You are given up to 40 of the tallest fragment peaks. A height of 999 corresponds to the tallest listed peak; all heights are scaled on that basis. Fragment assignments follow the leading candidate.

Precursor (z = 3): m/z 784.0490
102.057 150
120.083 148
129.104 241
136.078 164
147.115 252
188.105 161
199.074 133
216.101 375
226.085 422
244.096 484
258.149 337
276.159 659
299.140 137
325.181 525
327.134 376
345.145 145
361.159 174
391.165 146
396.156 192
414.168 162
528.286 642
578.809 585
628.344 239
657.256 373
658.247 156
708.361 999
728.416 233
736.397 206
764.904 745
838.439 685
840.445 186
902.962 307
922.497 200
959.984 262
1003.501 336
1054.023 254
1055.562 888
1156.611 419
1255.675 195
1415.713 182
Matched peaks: {"a1": 102.057, "F immonium": 120.083, "y1-H2O": 129.104, "y1": 147.115, "a2": 216.101, "b2-H2O": 226.085, "b2": 244.096, "y2-H2O": 258.149, "y2": 276.159, "b3-H2O": 327.134, "b3": 345.145, "int C[+57.0215]VT": 361.159, "int NEF": 391.165, "b4-H2O": 414.168, "y10^2": 528.286, "y11^2": 578.809, "y12^2": 628.344, "b6-H2O": 657.256, "b6-NH3": 658.247, "y13^2": 708.361, "y14^2": 764.904, "y15^2": 838.439, "y16^2": 902.962, "y17^2": 959.984, "y18^2": 1003.501, "y19^2": 1054.023, "y10": 1055.562, "y11": 1156.611, "y12": 1255.675, "y13": 1415.713}
Shortlist:
* ENTSNEFLC[+57.0215]VTPGIRPSGDEK (high, 99%)
PTMs: carbamidomethylation on C9 | Elemental formula: C98H156N28O37S | Calculated mass: 2349.0907 Da | Error: +14.7 ppm | Share of listed intensity explained: 84% | Backbone bonds with an ion: 12 of 20 | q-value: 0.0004 | Species: Carnobacterium divergens | Observed mass: 2349.125 Da | Order not shown by the fragments: E1-N2, P12-D19

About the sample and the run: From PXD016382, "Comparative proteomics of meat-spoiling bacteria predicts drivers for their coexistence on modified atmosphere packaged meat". Conditions of this sample: material: bacterial cells; medium: meat simulation medium; time: exponential growth phase. The peptides come from proteins digested with trypsin. Fragmentation by HCD; spectra measured on Q Exactive HF-X.